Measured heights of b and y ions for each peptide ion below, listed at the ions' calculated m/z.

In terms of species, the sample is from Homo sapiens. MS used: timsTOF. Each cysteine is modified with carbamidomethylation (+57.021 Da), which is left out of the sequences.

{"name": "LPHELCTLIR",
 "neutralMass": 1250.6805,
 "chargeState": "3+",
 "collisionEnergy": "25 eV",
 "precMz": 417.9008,
 "mz_array": [288.203,375.684,401.287,477.246,502.335,521.279,569.805,590.330,662.365,750.360,775.449,851.408,904.492,1041.551],
 "intensity_array": [1000,526,571,403,455,695,935,188,383,325,721,513,338,338],
 "label": ["y2","b6++","y3","b4","y4","y8++","y9++","b5","y5","b6","y6","b7","y7","y8"]}

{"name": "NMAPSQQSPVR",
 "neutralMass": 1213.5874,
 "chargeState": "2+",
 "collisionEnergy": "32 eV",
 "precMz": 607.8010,
 "mz_array": [246.091,317.128,371.240,458.272,586.331,629.271,714.389,801.421,898.474,969.511,1100.552],
 "intensity_array": [472,462,153,289,163,130,385,269,1000,233,223],
 "label": ["b2","b3","y3","y4","y5","b6","y6","y7","y8","y9","y10"]}

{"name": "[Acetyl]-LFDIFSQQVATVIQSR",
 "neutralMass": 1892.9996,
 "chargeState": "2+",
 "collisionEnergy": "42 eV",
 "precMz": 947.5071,
 "mz_array": [262.151,303.170,390.210,418.197,503.294,531.281,602.362,678.350,703.410,765.382,774.447,873.515,893.440,1001.574,1021.499,1120.567,1129.632,1191.604,1216.664,1363.733,1391.721,1504.805],
 "intensity_array": [285,72,160,505,1000,229,245,189,497,138,417,170,189,120,66,282,122,117,152,114,82,104],
 "label": ["y2","b2","y3","b3","y4","b4","y5","b5","y6","b6","y7","y8","b7","y9","b8","b9","y10","b10","y11","y12","b12","b13"]}

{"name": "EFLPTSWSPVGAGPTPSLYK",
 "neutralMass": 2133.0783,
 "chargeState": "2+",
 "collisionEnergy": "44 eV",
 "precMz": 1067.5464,
 "mz_array": [390.202,423.260,861.414,948.446,1186.647,1273.679,1329.647,1459.758,1546.790],
 "intensity_array": [733,1000,760,867,507,440,586,613,894],
 "label": ["b3","y3","b7","b8","y12","y13","b13","y14","y15"]}

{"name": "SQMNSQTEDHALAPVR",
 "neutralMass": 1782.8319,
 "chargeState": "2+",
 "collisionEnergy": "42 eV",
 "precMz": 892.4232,
 "mz_array": [347.138,371.240,442.277,548.213,555.361,626.398,763.457,777.320,878.484,1007.527,1108.575,1229.485,1323.665,1342.569,1413.606,1437.708,1568.749],
 "intensity_array": [634,814,503,228,345,365,1000,503,524,331,676,393,359,317,228,303,338],
 "label": ["b3","y3","y4","b5","y5","y6","y7","b7","y8","y9","y10","b11","y12","b12","b13","y13","y14"]}

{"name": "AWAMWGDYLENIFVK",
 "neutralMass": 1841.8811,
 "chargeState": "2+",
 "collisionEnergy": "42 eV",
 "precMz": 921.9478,
 "mz_array": [329.161,646.281,862.503,1094.476,1140.594,1383.694,1514.735,1585.772],
 "intensity_array": [879,759,1000,241,552,552,241,319],
 "label": ["b3","b5","y7","b9","y9","y11","y12","y13"]}

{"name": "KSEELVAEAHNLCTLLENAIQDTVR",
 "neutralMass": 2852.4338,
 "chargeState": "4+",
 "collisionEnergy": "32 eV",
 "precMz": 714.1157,
 "mz_array": [375.235,490.262,618.321,636.351,661.341,731.405,741.356,791.880,802.442,848.422,886.452,904.964,916.485,957.489,969.485,1026.507,1045.527,1062.026],
 "intensity_array": [445,1000,471,839,542,400,587,471,522,568,239,400,245,148,980,562,187,503],
 "label": ["y3","y4","y5","y11++","b12++","y6","b13++","b14++","y7","b15++","b8","b16++","y8","b9","b17++","b18++","y9","b19++"]}

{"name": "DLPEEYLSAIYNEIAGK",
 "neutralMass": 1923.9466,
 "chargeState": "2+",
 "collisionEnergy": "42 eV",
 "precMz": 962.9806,
 "mz_array": [204.134,275.171,326.171,388.255,455.214,517.298,584.256,631.341,747.320,794.404,860.404,907.488,947.436,978.525,1018.473,1065.557,1131.557,1178.642,1341.705,1408.663,1470.747,1537.706,1599.790,1650.790,1696.843],
 "intensity_array": [454,184,375,276,372,468,1000,287,334,730,222,437,457,280,345,352,293,314,225,133,147,177,276,232,150],
 "label": ["y2","y3","b3","y4","b4","y5","b5","y6","b6","y7","b7","y8","b8","y9","b9","y10","b10","y11","y12","b12","y13","b13","y14","b14","y15"]}

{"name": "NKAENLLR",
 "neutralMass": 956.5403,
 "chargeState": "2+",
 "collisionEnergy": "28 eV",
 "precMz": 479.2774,
 "mz_array": [243.145,288.203,314.182,401.287,443.225,515.330,644.373,670.352,715.410,783.436,843.505],
 "intensity_array": [95,91,159,215,116,279,593,151,1000,149,172],
 "label": ["b2","y2","b3","y3","b4","y4","y5","b6","y6","b7","y7"]}

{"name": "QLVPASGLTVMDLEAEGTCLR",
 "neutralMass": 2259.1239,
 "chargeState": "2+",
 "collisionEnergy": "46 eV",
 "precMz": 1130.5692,
 "mz_array": [341.218,509.308,549.281,596.340,606.303,653.362,735.345,766.446,806.383,867.493,935.425,966.562,1048.509,1097.602,1163.536,1212.629,1294.577,1393.645,1494.693,1525.793,1664.798],
 "intensity_array": [259,374,360,403,453,288,827,1000,798,381,338,410,367,388,503,209,503,252,511,194,518],
 "label": ["b3","b5","y4","b6","y5","b7","y6","b8","y7","b9","y8","b10","y9","b11","y10","b12","y11","y12","y13","b15","y15"]}

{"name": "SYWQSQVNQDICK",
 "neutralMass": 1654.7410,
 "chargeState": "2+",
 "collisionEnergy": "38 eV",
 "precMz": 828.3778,
 "mz_array": [251.103,307.143,420.228,437.182,535.254,565.241,652.273,663.313,777.356,780.331,876.424,879.400,993.442,1004.483,1091.515,1219.574],
 "intensity_array": [562,348,402,375,544,1000,607,661,384,839,411,322,634,714,652,286],
 "label": ["b2","y2","y3","b3","y4","b4","b5","y5","y6","b6","y7","b7","b8","y8","y9","y10"]}

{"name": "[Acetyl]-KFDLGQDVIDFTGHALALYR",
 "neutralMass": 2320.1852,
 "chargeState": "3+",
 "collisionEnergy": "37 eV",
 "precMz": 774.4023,
 "mz_array": [422.245,433.208,450.756,451.266,501.280,522.303,529.779,546.292,574.814,587.293,603.314,632.328,635.388,688.870,706.425,738.404,795.917,808.391,843.484,843.910,846.399,859.947,888.457,900.452,900.505,935.970,944.999,945.468,992.512,1001.553,1002.513,1058.552,1074.044,1076.047,1148.621,1173.579,1263.648,1320.647],
 "intensity_array": [916,938,388,826,427,517,764,348,1000,483,540,337,219,483,859,517,410,893,865,371,326,343,466,579,376,421,832,388,534,376,657,506,365,292,185,185,433,405],
 "label": ["y7++","b3","y8++","y3","y9++","y4","b9++","b4","y10++","b10++","b5","y11++","y5","y12++","y6","y13++","y14++","b14++","y7","b15++","b7","y15++","y16++","b16++","y8","b17++","y17++","b8","b18++","y9","y18++","b9","b19++","y19++","y10","b10","y11","b11"]}

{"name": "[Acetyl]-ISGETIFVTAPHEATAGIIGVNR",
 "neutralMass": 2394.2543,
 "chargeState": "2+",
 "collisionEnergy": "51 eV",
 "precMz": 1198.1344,
 "mz_array": [289.162,530.246,558.336,643.330,728.441,790.398,990.514,1100.606,1334.718,1605.871],
 "intensity_array": [784,693,830,705,295,432,364,705,1000,591],
 "label": ["y2","b5","y5","b6","y7","b7","b9","y11","y13","y16"]}

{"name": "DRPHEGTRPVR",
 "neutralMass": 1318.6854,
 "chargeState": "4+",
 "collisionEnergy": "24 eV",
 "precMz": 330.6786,
 "mz_array": [253.627,272.135,274.187,314.698,343.209,369.188,371.240,407.730,476.260,506.247,524.786,635.290,685.410,814.453],
 "intensity_array": [595,468,620,730,1000,371,456,409,388,262,375,506,203,148],
 "label": ["b4++","b2","y2","y5++","y6++","b3","y3","y7++","y8++","b4","y9++","b5","y6","y7"]}